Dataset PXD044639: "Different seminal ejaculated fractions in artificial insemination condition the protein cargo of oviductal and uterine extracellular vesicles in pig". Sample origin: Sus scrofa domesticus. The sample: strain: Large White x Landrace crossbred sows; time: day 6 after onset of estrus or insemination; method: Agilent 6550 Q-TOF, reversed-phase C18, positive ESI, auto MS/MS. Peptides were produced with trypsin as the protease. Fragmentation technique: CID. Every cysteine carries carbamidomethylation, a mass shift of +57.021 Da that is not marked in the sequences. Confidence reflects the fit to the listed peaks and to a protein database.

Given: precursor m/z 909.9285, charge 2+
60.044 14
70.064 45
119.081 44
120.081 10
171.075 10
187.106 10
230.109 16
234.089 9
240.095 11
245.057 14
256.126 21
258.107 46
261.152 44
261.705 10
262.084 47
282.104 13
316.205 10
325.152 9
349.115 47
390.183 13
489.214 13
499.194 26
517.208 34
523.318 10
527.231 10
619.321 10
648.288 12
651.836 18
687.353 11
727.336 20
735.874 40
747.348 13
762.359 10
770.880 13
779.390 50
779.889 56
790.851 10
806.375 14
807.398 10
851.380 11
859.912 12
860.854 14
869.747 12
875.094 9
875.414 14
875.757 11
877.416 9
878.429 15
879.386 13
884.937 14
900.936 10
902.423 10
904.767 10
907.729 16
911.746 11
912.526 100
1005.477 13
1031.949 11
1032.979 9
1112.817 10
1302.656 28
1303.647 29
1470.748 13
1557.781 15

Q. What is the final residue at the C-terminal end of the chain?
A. That is lysine (K).

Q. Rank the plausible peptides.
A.
1. TCSPAPLSQASTDLENK (confidence 99%)

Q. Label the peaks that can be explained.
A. {"y(2)": 261.152, "y(7)": 806.375, "y(8)": 877.416, "y(9)": 1005.477, "y(12)": 1302.656, "y(12)^2": 651.836, "y(13)^2": 687.353, "y(14)": 1470.748, "y(14)^2": 735.874, "y(15)": 1557.781, "y(15)^2": 779.390, "b(2)": 262.084, "b(3)": 349.115, "b(5)": 517.208, "b(7)": 727.336, "y(15)-NH3^2": 770.880, "b(5)-H2O": 499.194, "a(2)": 234.089, "a(5)": 489.214, "prec-H2O^2": 900.936, "internal-SPA": 256.126, "imm. S": 60.044, "imm. P": 70.064, "y(15)^2 13C": 779.889}

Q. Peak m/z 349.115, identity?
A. The annotation at m/z 349.115 is b(3), which stands for the first 3 residues (TCS), charge 1+.

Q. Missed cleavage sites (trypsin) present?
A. No.

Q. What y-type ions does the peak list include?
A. y2, y7, y8, y9, y12, y13, y14 and y15.